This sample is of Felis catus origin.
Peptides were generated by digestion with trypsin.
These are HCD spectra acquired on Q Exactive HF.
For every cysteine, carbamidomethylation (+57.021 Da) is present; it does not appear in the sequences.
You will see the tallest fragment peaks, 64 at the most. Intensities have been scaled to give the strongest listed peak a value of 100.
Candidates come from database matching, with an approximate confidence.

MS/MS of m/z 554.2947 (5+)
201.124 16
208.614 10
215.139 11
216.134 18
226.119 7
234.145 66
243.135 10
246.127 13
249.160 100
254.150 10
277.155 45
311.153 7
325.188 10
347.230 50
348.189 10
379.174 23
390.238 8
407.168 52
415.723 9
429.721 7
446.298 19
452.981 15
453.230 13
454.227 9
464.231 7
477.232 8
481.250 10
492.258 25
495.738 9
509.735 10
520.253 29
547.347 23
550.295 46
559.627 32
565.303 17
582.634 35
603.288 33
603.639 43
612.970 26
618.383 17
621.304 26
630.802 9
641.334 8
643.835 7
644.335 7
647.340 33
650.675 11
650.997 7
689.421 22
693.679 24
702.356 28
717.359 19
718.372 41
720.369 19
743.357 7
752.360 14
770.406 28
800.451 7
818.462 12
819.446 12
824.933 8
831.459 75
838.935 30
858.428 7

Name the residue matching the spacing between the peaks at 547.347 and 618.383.
Observed 71.036, residue mass 71.037, matched to alanine (A).

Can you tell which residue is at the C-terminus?
Lysine, written K.

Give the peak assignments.
mz,ion
234.145,y2
407.168,b4
347.230,y3
603.288,b6-H2O
559.627,b16^3+
838.935,b16^2+
520.253,b5
702.356,b7-H2O
770.406,b15^2+
621.304,b6
612.970,b17^3+
492.258,a5
693.679,b19^3+
379.174,a4
547.347,y5
689.421,y7
446.298,y4
720.369,b7
717.359,b20^3+
216.134,y2-H2O
618.383,y6
201.124,internal TV
818.462,y8
215.139,y4-NH3^2+
254.150,internal PVG
243.135,internal LE
644.335,b12^2+ 13C
800.451,y8-H2O
311.153,b6^2+
643.835,b12^2+

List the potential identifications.
(pyro)-QGTHITVVSHSRPVGHCLEAATVLSK (secure)

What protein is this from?
Pyruvate dehydrogenase E1 component subunit beta (PDHB, A0ABI7YSZ8), residues 233 to 258.

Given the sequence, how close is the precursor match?
We calculate m/z 554.2920, so the error is +4.9 ppm.